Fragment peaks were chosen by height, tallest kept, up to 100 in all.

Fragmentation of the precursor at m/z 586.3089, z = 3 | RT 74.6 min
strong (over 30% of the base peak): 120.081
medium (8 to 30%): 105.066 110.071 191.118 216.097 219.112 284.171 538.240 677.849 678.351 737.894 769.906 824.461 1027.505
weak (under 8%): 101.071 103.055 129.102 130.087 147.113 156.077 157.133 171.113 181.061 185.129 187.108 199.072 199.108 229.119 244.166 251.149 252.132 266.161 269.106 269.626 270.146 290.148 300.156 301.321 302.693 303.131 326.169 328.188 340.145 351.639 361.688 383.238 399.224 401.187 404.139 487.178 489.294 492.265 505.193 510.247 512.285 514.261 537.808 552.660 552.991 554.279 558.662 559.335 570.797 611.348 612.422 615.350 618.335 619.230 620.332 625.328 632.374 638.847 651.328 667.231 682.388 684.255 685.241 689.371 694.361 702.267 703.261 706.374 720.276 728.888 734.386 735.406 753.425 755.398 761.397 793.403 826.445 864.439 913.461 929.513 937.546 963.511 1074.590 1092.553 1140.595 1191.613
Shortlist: {"AFALDVINSAHERWK": "confident"}
Molecular formula: C80H121N23O22
Monoisotopic mass: 1755.9057 Da
Backbone bonds with an ion: 11 of 14
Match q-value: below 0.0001
Protein match: Inorganic pyrophosphatase 2, mitochondrial (Ppa2, Q91VM9)
Location: 257-271
Observed mass: 1755.905 Da
Order not shown by the fragments: A1-F2, S9-A10, R13-W14
Annotated peaks: 110.07: imm(H); 120.08: imm(F); 129.10: y1-H2O; 130.09: y1-NH3; 147.11: y1; 157.13: internal AL-CO; 185.13: internal AL; 191.12: a2; 219.11: b2; 229.12: internal LD; 290.15: b3; 300.16: internal ALD; 328.19: internal LDV; 399.22: internal ALDV; 489.29: y3; 514.26: y8 2+; 570.80: y9 2+; 618.34: y4; 620.33: y10 2+; 677.85: y11 2+; 678.35: y11 2+ isotope; 734.39: y12 2+; 755.40: y5; 761.40: y13-NH3 2+; 769.91: y13 2+; 913.46: y7; 1027.51: y8; 1140.60: y9
Looks chimeric with: SQSSNDTFPTAMHIAAAVEVHK, charge 4, m/z 586.04; its peaks: 216.10: b2; 284.17: y2; 303.13: b3; 383.24: y3; 512.29: y4; 611.35: y5; 619.23: b6; 682.39: y6; 720.28: b7; 753.43: y7; 824.46: y8; 937.55: y9

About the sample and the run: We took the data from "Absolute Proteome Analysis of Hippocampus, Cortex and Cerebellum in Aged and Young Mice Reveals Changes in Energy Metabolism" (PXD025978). The biological source of the sample is Mus musculus. Experimental condition: strain: C57BL/10J; extract: SDS lysate, MED FASP LysC and trypsin digest. The peptides result from digestion with trypsin. Acquired on Q Exactive HF with HCD.